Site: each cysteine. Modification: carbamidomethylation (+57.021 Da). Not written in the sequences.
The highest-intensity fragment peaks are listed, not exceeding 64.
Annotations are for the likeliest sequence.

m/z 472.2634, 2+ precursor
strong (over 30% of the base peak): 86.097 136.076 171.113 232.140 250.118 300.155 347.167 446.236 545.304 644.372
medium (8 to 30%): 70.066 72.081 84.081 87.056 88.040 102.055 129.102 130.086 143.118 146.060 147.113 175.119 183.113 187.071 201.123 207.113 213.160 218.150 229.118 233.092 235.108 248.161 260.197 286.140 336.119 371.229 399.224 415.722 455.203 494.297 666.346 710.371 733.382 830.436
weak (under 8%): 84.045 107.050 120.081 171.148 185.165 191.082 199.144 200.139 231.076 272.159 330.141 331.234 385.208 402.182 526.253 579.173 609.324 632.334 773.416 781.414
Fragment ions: 70.066: imm. P | 84.045: imm. E-H2O | 86.097: imm. L/I | 87.056: imm. N | 102.055: imm. E | 175.119: y1 | 415.722: y7(2+) | 632.334: y5 | 733.382: y6 | 830.436: y7
Putative peptide: LPTNLTER
Confidence in the match: 0.90
PTMs: none
Precursor mass error: -1.3 ppm
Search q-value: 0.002
Neutral mass: 942.512 Da
Residues whose order the peaks leave open: N4-E7
Further peaks fit a co-eluting peptide: NYGDYIAK/2 at m/z 472.23, with 147.113: y1 | 218.150: y2 | 331.234: y3 | 494.297: y4 | 609.324: y5 | 666.346: y6

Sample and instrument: The analysed material came from Segatella baroniae B14. Experimental condition: strain: B14; material: cells; medium: M2-B. The peptides result from digestion with trypsin. For these measurements the instrument was Q Exactive HF and fragmentation was done by HCD.